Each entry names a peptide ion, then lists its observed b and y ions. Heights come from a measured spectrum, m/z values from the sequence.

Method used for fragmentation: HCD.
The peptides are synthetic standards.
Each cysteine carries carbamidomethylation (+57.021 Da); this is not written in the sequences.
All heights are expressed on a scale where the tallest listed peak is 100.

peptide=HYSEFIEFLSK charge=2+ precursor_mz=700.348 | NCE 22
• 147.113 → 10 (y1),
• 234.145 → 22 (y2),
• 301.130 → 90 (b2),
• 347.229 → 7 (y3),
• 388.162 → 7 (b3),
• 453.703 → 4 (b7²⁺),
• 494.297 → 10 (y4),
• 517.204 → 5 (b4),
• 527.237 → 3 (b8²⁺),
• 583.779 → 3 (b9²⁺),
• 623.340 → 9 (y5),
• 631.819 → 4 (y10²⁺),
• 664.273 → 5 (b5),
• 777.357 → 6 (b6),
• 883.492 → 9 (y7),
• 906.399 → 15 (b7),
• 1012.535 → 10 (y8),
• 1053.468 → 11 (b8),
• 1099.567 → 100 (y9),
• 1166.552 → 19 (b9),
• 1253.584 → 7 (b10),
• 1262.630 → 38 (y10)

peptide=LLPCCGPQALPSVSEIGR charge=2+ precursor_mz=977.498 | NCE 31
• 175.119 → 3 (y1),
• 227.175 → 4 (b2),
• 232.140 → 8 (y2),
• 345.224 → 7 (y3),
• 474.267 → 3 (y4),
• 561.299 → 12 (y5),
• 644.289 → 1 (b5),
• 660.367 → 2 (y6),
• 735.872 → 2 (y14²⁺),
• 747.400 → 4 (y7),
• 815.887 → 3 (y15²⁺),
• 844.452 → 100 (y8),
• 864.414 → 76 (y16²⁺),
• 920.956 → 3 (y17²⁺),
• 957.536 → 25 (y9),
• 997.459 → 4 (b9),
• 1028.573 → 12 (y10),
• 1110.543 → 2 (b10),
• 1156.632 → 2 (y11),
• 1253.685 → 14 (y12),
• 1310.706 → 16 (y13),
• 1470.737 → 8 (y14),
• 1727.820 → 1 (y16)

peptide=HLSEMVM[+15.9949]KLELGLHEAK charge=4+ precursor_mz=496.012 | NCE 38
• 147.113 → 44 (y1),
• 218.150 → 20 (y2),
• 242.629 → 19 (y4²⁺),
• 251.150 → 100 (b2),
• 338.182 → 7 (b3),
• 347.193 → 13 (y3),
• 384.224 → 5 (y7²⁺),
• 467.225 → 68 (b4),
• 484.251 → 41 (y4),
• 505.287 → 6 (y9²⁺),
• 543.278 → 5 (b9²⁺),
• 597.336 → 7 (y5),
• 598.265 → 47 (b5),
• 642.853 → 4 (y11²⁺),
• 654.357 → 32 (y6),
• 697.334 → 28 (b6),
• 767.441 → 26 (y7),
• 844.369 → 5 (b7),
• 896.484 → 20 (y8),
• 1009.568 → 21 (y9)

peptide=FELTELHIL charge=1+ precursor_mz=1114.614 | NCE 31
• 277.118 → 38 (b2),
• 382.245 → 70 (y3),
• 390.202 → 28 (b3),
• 491.250 → 24 (b4),
• 495.329 → 20 (y4),
• 620.293 → 26 (b5),
• 733.377 → 30 (b6),
• 870.436 → 100 (b7),
• 983.520 → 44 (b8)

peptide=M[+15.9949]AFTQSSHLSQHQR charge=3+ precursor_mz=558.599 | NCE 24
• 175.119 → 1 (y1),
• 219.080 → 27 (b2),
• 303.178 → 2 (y2),
• 366.148 → 16 (b3),
• 384.709 → 2 (y6²⁺),
• 440.236 → 3 (y3),
• 453.239 → 4 (y7²⁺),
• 453.692 → 3 (b8²⁺),
• 467.196 → 2 (b4),
• 496.755 → 3 (y8²⁺),
• 510.234 → 2 (b9²⁺),
• 540.271 → 15 (y9²⁺),
• 568.295 → 2 (y4),
• 604.300 → 15 (y10²⁺),
• 654.824 → 70 (y11²⁺),
• 655.327 → 47 (y5),
• 728.358 → 100 (y12²⁺),
• 763.877 → 22 (y13²⁺),
• 768.411 → 3 (y6)

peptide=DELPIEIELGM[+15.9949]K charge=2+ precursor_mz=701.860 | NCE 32
• 147.113 → 3 (y1),
• 245.077 → 100 (b2),
• 294.148 → 2 (y2),
• 351.170 → 9 (y3),
• 358.161 → 8 (b3),
• 455.214 → 4 (b4),
• 464.254 → 12 (y4),
• 523.284 → 57 (y9²⁺),
• 579.826 → 7 (y10²⁺),
• 593.296 → 10 (y5),
• 697.340 → 1 (b6),
• 706.380 → 13 (y6),
• 835.423 → 29 (y7),
• 948.507 → 11 (y8),
• 1045.560 → 45 (y9),
• 1158.644 → 2 (y10)

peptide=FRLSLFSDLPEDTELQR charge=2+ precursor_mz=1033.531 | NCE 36
• 175.119 → 30 (y1),
• 303.178 → 5 (y2),
• 304.177 → 13 (b2),
• 416.262 → 18 (y3),
• 417.261 → 4 (b3),
• 504.293 → 3 (b4),
• 545.304 → 4 (y4),
• 617.377 → 3 (b5),
• 646.352 → 69 (y5),
• 761.379 → 13 (y6),
• 764.445 → 3 (b6),
• 851.477 → 3 (b7),
• 890.421 → 3 (y7),
• 966.504 → 100 (b8),
• 987.474 → 32 (y8),
• 1079.588 → 21 (b9),
• 1100.558 → 58 (y9),
• 1215.585 → 7 (y10),
• 1302.617 → 9 (y11),
• 1305.684 → 5 (b11),
• 1420.711 → 20 (b12),
• 1449.686 → 10 (y12),
• 1562.770 → 3 (y13),
• 1649.802 → 3 (y14),
• 1650.801 → 5 (b14),
• 1763.885 → 3 (b15)

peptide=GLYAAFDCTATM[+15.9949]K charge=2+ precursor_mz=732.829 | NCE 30
• 147.113 → 10 (y1),
• 171.113 → 15 (b2),
• 294.148 → 17 (y2),
• 334.176 → 90 (b3),
• 395.196 → 31 (y3),
• 405.213 → 36 (b4),
• 466.233 → 17 (y4),
• 476.250 → 19 (b5),
• 495.207 → 7 (y8²⁺),
• 530.726 → 4 (y9²⁺),
• 566.244 → 2 (y10²⁺),
• 567.281 → 13 (y5),
• 623.319 → 2 (b6),
• 647.776 → 9 (y11²⁺),
• 727.311 → 33 (y6),
• 842.338 → 63 (y7),
• 989.407 → 100 (y8),
• 1060.444 → 93 (y9),
• 1131.481 → 57 (y10),
• 1294.544 → 12 (y11)

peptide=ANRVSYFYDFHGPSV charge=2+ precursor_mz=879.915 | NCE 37
• 186.087 → 3 (b2),
• 205.118 → 6 (y2),
• 302.171 → 14 (y3),
• 342.188 → 5 (b3),
• 359.193 → 10 (y4),
• 496.251 → 12 (y5),
• 528.289 → 3 (b5),
• 643.320 → 3 (y6),
• 691.352 → 4 (b6),
• 700.823 → 3 (b11²⁺),
• 821.376 → 2 (b14²⁺),
• 838.421 → 9 (b7),
• 1001.484 → 3 (b8),
• 1116.511 → 100 (b9),
• 1263.579 → 24 (b10),
• 1400.638 → 2 (b11)

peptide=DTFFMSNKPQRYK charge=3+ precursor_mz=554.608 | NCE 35
• 147.113 → 27 (y1),
• 217.082 → 34 (b2),
• 310.176 → 5 (y2),
• 364.150 → 5 (b3),
• 410.245 → 6 (y6²⁺),
• 466.277 → 4 (y3),
• 467.267 → 7 (y7²⁺),
• 510.783 → 43 (y8²⁺),
• 576.303 → 75 (y9²⁺),
• 594.336 → 6 (y4),
• 649.837 → 90 (y10²⁺),
• 691.389 → 100 (y5),
• 723.372 → 47 (y11²⁺),
• 819.484 → 10 (y6),
• 933.526 → 6 (y7),
• 1020.559 → 18 (y8),
• 1151.599 → 5 (y9)

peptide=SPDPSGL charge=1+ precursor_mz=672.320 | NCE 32
• 132.102 → 1 (y1),
• 185.092 → 34 (b2),
• 189.123 → 2 (y2),
• 276.155 → 11 (y3),
• 300.119 → 30 (b3),
• 373.208 → 100 (y4),
• 397.172 → 5 (b4),
• 484.204 → 9 (b5),
• 488.235 → 10 (y5),
• 541.225 → 8 (b6),
• 585.288 → 9 (y6)

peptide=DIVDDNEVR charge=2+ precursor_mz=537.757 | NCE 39
• 175.119 → 41 (y1),
• 229.118 → 53 (b2),
• 274.187 → 53 (y2),
• 403.230 → 6 (y3),
• 517.273 → 68 (y4),
• 632.300 → 67 (y5),
• 747.327 → 100 (y6),
• 846.395 → 99 (y7)

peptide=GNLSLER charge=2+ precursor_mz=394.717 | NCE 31
• 172.072 → 22 (b2),
• 175.119 → 29 (y1),
• 285.156 → 2 (b3),
• 304.162 → 17 (y2),
• 417.246 → 45 (y3),
• 504.278 → 100 (y4),
• 617.362 → 37 (y5)

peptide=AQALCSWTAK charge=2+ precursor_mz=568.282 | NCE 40
• 147.113 → 56 (y1),
• 200.103 → 100 (b2),
• 218.150 → 25 (y2),
• 271.140 → 36 (b3),
• 319.198 → 40 (y3),
• 505.277 → 19 (y4),
• 592.309 → 26 (y5),
• 752.340 → 31 (y6),
• 865.424 → 14 (y7),
• 936.461 → 29 (y8)